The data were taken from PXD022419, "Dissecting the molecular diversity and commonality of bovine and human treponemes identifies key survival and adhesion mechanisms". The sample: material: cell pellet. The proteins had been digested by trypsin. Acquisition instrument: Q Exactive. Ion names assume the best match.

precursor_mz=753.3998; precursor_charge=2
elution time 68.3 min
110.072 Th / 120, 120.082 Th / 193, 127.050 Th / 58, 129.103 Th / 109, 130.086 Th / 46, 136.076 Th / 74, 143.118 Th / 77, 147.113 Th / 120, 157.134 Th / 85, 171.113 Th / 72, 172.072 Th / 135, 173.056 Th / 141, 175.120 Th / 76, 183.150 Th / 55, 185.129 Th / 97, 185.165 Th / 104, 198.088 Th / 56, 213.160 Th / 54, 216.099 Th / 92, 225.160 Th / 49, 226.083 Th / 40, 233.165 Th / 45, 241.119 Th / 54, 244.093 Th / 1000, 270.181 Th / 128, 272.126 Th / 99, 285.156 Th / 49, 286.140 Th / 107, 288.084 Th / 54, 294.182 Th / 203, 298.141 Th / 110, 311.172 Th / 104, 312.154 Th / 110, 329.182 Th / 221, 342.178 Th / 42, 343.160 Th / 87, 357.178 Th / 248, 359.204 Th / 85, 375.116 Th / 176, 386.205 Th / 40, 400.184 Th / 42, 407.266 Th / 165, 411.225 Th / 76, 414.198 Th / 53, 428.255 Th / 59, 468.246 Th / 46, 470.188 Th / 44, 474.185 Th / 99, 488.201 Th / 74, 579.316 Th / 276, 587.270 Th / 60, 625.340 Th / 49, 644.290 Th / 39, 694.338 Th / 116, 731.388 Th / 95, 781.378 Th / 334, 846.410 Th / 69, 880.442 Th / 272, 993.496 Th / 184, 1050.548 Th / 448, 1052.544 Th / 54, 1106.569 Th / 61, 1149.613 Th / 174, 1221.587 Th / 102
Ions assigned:
y1 +K	147.113
y2 +F	294.182
y3 +L	407.266
y5 +GD	579.316
y6 +D	694.338
y7 +S	781.378
y8 +V	880.442
y10 +GI	1050.548
y11 +V	1149.613
b2 +GD	173.056
b3 +A	244.093
b4 +L	357.178
y1-H2O	129.103
y1-NH3	130.086
b3-H2O	226.083
a3	216.099
a4	329.182
int GI-CO	143.118
int AL-CO	157.134
int GI	171.113
int AL	185.129
int LV-CO	185.165
int LV	213.160
int LVG	270.181
int GDL	286.140
int DGD	288.084
int SDGD	375.116
imm(F)	120.082
Putative peptide: GDALVGIVSDGDLFK
Chance of being right: 0.99
Competing matches: none
Monoisotopic mass: 1504.7773 Da | Source protein: CBS domain protein (FUT82_10770, A0A0B7H1T4)